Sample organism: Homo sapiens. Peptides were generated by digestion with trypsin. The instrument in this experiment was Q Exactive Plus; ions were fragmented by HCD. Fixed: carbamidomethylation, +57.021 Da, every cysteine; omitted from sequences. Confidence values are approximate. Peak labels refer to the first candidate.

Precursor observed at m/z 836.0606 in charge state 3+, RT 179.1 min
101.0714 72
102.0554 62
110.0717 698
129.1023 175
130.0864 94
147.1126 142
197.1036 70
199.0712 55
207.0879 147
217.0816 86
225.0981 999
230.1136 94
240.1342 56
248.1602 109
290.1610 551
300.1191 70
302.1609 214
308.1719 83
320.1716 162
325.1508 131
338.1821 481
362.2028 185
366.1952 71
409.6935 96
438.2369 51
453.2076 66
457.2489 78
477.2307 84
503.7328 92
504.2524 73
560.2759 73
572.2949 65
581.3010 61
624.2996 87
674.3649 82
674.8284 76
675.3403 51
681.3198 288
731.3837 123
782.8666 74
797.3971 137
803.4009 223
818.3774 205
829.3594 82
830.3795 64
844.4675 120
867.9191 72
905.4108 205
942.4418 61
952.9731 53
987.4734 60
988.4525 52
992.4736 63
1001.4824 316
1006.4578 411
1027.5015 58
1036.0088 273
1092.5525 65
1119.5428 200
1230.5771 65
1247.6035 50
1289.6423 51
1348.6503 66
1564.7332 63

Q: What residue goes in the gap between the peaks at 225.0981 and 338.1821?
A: They sit 113.0840 apart, and that matches leucine or isoleucine (L/I) (residue mass 113.0841).

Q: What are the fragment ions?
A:
  147.1126 y(1) +K
  248.1602 y(2) +T
  362.2028 y(3) +N
  477.2307 y(4) +D
  624.2996 y(5) +F
  681.3198 y(6) +G
  818.3774 y(7) +H
  409.6935 y(7)(2+)
  905.4108 y(8) +S
  453.2076 y(8)(2+)
  1006.4578 y(9) +T
  503.7328 y(9)(2+)
  1119.5428 y(10) +I
  560.2759 y(10)(2+)
  1247.6035 y(11) +Q
  1348.6503 y(12) +T
  674.8284 y(12)(2+)
  1564.7332 y(14) +SE
  782.8666 y(14)(2+)
  867.9191 y(16)(2+) +GL
  952.9731 y(18)(2+) +GL
  225.0981 b(2) +HS
  338.1821 b(3) +L
  829.3594 b(8)
  942.4418 b(9) +L
  129.1023 y(1)-H2O
  130.0864 y(1)-NH3
  230.1136 y(4)-H2O(2+)
  988.4525 y(9)-H2O
  1230.5771 y(11)-NH3
  987.4734 y(19)-H3PO4(2+)
  1036.0088 y(20)-H3PO4(2+)
  1092.5525 y(21)-H3PO4(2+)
  207.0879 b(2)-H2O
  320.1716 b(3)-H2O
  504.2524 b(5)-H3PO4
  674.3649 b(7)-H3PO4
  731.3837 b(8)-H3PO4
  366.1952 b(8)-H3PO4(2+)
  844.4675 b(9)-H3PO4
  581.3010 b(12)-H3PO4(2+)
  1289.6423 b(13)-H3PO4
  197.1036 a(2)
  803.4009 precursor-H3PO4(3+)
  830.3795 precursor-NH3(3+)
  199.0712 internal-SE-H2O
  217.0816 internal-SE
  101.0714 immonium Q
  102.0554 immonium E
  110.0717 immonium H

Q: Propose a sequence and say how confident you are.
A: {"HSLPS[Phospho]GLGLSETQITSHGFDNTK": "99%"}